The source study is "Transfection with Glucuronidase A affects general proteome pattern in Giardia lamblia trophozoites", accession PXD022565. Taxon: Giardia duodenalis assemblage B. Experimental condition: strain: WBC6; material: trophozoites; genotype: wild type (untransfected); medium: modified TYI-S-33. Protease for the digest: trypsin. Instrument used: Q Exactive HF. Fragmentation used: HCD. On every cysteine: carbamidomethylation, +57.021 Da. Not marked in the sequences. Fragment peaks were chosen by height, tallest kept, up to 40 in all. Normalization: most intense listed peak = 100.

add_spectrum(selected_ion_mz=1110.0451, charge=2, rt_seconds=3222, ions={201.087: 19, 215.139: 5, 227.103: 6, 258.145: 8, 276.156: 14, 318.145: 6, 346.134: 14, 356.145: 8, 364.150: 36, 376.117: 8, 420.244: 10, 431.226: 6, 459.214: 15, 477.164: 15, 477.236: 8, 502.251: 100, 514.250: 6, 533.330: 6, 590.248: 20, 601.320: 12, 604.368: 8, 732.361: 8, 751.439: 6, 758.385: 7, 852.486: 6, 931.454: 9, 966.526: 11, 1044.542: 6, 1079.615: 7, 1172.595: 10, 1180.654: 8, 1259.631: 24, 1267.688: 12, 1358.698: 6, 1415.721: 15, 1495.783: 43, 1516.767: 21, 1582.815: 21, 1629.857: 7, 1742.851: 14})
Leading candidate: ITDEMITGVSGALAQMVPEEK (99%)
PTMs: none
Theoretical neutral mass: 2218.0861 Da
Intensity explained: 55%
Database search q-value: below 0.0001
Observed mass: 2218.076 Da
Residues whose order the peaks leave open: I1-T2, D3-E4, G11-A12, A14-Q15, P18-E19, E20-K21
Peak assignments: 502.251 y4, 1259.631 y12, 1516.767 y15, 590.248 b5, 477.164 internal TDEM, 459.214 b4, 1415.721 y14, 276.156 y2, 601.320 y5, 1172.595 y11, 931.454 y8, 356.145 internal PEE, 258.145 y2-H2O, 732.361 y6, 376.117 internal DEM, 1629.857 y16, 1358.698 y13, 227.103 internal PE, 1044.542 y9, 215.139 b2